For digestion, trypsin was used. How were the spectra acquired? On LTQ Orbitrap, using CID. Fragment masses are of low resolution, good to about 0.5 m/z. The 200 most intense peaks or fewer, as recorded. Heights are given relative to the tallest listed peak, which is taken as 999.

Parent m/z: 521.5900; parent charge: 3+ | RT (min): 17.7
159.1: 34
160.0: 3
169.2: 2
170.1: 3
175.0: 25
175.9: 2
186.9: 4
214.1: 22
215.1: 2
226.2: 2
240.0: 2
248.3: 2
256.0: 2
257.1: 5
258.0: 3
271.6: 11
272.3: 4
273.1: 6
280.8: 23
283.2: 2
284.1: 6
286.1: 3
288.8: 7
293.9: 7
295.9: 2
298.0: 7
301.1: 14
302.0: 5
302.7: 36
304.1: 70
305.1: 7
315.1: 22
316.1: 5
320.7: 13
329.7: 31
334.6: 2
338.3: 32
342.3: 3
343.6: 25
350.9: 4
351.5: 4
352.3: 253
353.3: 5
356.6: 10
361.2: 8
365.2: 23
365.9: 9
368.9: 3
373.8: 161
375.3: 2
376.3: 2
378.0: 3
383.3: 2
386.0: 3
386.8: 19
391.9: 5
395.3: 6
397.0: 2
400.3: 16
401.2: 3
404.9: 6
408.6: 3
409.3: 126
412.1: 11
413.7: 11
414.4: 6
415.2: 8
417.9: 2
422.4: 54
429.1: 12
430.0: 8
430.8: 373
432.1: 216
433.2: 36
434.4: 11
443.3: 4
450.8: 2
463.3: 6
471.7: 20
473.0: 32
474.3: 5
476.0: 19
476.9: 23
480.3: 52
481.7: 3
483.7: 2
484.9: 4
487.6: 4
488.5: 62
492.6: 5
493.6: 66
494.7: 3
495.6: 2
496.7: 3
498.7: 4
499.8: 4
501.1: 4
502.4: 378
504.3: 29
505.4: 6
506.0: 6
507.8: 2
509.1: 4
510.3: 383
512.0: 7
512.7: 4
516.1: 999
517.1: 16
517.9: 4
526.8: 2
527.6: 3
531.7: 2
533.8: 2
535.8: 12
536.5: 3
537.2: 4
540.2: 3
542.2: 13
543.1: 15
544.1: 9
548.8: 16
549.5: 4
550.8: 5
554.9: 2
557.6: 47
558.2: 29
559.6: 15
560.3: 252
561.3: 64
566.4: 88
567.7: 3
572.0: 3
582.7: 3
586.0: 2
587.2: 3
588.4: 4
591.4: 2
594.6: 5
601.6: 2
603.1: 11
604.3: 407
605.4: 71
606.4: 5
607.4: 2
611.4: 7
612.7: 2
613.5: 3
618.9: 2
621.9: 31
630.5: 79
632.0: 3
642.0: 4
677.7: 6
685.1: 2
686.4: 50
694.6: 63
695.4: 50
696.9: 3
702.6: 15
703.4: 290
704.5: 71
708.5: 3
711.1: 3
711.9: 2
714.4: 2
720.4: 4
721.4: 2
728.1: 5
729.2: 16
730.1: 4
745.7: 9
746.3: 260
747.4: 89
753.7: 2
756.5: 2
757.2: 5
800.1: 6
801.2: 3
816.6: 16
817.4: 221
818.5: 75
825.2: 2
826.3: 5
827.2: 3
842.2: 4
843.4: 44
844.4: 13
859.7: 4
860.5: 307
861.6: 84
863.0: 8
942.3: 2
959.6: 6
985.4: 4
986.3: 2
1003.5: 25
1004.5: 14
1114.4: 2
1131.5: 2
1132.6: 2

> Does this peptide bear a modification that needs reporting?
Yes. To report: a TMT 6/10/11-plex tag on the N-terminus.

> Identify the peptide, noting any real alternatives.
(tmt)-MDQVNWQQER 0.99

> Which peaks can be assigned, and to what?
175.0 [y1], 304.1 [y2], 432.1 [y3], 560.3 [y4], 280.8 [y4 2+], 746.3 [y5], 373.8 [y5 2+], 860.5 [y6], 430.8 [y6 2+], 480.3 [y7 2+], 604.3 [b3], 703.4 [b4], 352.3 [b4 2+], 817.4 [b5], 409.3 [b5 2+], 1003.5 [b6], 502.4 [b6 2+], 566.4 [b7 2+], 630.5 [b8 2+], 843.4 [y6-NH3], 159.1 [immonium W], 433.2 [y3 M+1], 561.3 [y4 M+1], 605.4 [b3 M+1], 704.5 [b4 M+1], 747.4 [y5 M+1], 818.5 [b5 M+1], 844.4 [y6-NH3 M+1], 861.6 [y6 M+1], 1004.5 [b6 M+1]

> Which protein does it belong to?
HBS1-like protein (HBS1L, Q9Y450), residues 408 to 417.

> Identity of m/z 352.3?
The peak at m/z 352.3 is b4 2+: the first 4 residues (MDQV), charge 2+.

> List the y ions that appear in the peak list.
y1, y2, y3, y4, y5, y6 and y7.

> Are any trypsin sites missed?
The peptide contains none.